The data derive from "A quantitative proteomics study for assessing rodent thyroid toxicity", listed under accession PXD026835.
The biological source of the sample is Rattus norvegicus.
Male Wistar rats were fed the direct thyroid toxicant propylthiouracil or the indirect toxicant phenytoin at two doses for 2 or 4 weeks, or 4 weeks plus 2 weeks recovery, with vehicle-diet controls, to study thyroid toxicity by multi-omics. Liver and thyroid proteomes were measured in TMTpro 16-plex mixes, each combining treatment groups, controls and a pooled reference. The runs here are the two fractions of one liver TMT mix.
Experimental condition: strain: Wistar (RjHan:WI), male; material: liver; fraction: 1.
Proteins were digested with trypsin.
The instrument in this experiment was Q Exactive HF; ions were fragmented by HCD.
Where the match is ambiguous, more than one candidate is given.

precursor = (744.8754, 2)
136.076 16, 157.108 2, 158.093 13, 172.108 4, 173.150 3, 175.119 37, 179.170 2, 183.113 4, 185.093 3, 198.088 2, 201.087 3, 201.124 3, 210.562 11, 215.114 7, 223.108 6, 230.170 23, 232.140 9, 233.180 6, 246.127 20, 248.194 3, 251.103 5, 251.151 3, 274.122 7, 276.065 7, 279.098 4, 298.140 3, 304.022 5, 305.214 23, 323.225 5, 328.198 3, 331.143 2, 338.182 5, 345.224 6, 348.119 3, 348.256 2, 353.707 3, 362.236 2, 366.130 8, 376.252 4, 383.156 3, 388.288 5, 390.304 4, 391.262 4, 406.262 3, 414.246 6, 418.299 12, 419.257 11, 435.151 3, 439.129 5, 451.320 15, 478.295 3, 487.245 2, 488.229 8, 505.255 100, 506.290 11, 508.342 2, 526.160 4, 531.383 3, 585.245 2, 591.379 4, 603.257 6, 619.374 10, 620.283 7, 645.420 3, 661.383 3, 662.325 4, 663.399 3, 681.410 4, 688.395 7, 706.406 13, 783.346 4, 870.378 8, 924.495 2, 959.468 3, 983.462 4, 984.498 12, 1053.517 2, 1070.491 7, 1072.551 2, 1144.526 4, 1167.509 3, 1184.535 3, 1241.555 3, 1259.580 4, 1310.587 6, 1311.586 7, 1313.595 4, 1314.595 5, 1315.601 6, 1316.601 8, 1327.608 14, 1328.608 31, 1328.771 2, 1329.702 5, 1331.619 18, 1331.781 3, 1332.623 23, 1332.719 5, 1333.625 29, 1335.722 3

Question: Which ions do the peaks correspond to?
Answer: {"136.076": "imm Y", "157.108": "y1-H2O", "158.093": "y1-NH3", "175.119": "y1", "183.113": "internal-SL-H2O", "201.124": "internal-SL", "215.114": "y2-NH3", "223.108": "internal-SY-CO", "232.140": "y2", "246.127": "internal-C(+57.02)I-CO", "251.103": "internal-SY", "274.122": "internal-C(+57.02)I", "276.065": "internal-DC(+57.02)", "279.098": "internal-YD", "305.214": "intact tag", "328.198": "y3-NH3", "331.143": "internal-C(+57.02)IG", "345.224": "y3", "348.119": "internal-SYD-H2O", "366.130": "internal-SYD", "391.262": "a1", "419.257": "b1", "439.129": "internal-YDC(+57.02)", "478.295": "a2", "487.245": "y4-H2O", "488.229": "y4-NH3", "505.255": "y4", "506.290": "b2", "526.160": "internal-SYDC(+57.02)", "591.379": "a3", "603.257": "y5-NH3", "619.374": "b3", "620.283": "y5", "688.395": "b4-H2O", "706.406": "b4", "783.346": "y6", "870.378": "y7", "983.462": "y8", "984.498": "b6", "1070.491": "y9", "1144.526": "b7"}

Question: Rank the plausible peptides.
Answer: (+304.21)-NSLSYDC(+57.02)IGR (99%)

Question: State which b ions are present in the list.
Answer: b1, b2, b3, b4, b6 and b7.

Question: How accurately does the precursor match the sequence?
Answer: Calculated m/z 744.8754 implies an error of 0.0 ppm.

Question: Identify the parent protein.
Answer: Hydroxymethylglutaryl-CoA synthase, cytoplasmic (Hmgcs1, P17425), residues 80 to 89.